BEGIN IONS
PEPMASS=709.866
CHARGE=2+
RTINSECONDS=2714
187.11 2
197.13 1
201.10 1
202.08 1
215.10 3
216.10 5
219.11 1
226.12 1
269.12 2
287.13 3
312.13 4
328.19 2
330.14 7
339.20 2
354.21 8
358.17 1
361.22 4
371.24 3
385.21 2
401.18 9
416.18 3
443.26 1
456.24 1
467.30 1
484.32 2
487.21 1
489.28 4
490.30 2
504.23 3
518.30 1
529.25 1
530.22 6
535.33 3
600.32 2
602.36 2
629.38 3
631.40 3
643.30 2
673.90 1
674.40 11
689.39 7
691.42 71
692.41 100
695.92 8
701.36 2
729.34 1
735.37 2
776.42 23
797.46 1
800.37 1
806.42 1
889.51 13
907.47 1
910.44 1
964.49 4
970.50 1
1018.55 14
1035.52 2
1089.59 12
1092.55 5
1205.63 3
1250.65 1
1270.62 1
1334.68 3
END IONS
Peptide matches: {"[Carbamyl]-ASQAEISSLQSVR": 0.99}
Chemical formula: C57H99N19O23; Calculated monoisotopic mass: 1417.7161 Da; Intensity explained: 30%; Organism: Homo sapiens
Interpreted peaks:
776.42	y7
1018.55	y9
889.51	y8
1089.59	y10
401.18	b4
689.39	y6
330.14	b3
530.22	b5
361.22	y3
312.13	b3-H2O
489.28	y4
287.13	int. SQA
416.18	int. SQAE
602.36	y5
269.12	int. SQA-H2O
643.30	b6
600.32	y11-H2O++
202.08	b2

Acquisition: The sample was obtained from Homo sapiens. Recorded for this sample: strain: BT-474; material: cultured breast cancer cells; extract: full proteome, hydrophilic strong anion exchange fractionation; fraction: 4. Peptides were produced with trypsin as the protease. The experiment used HCD for fragmentation.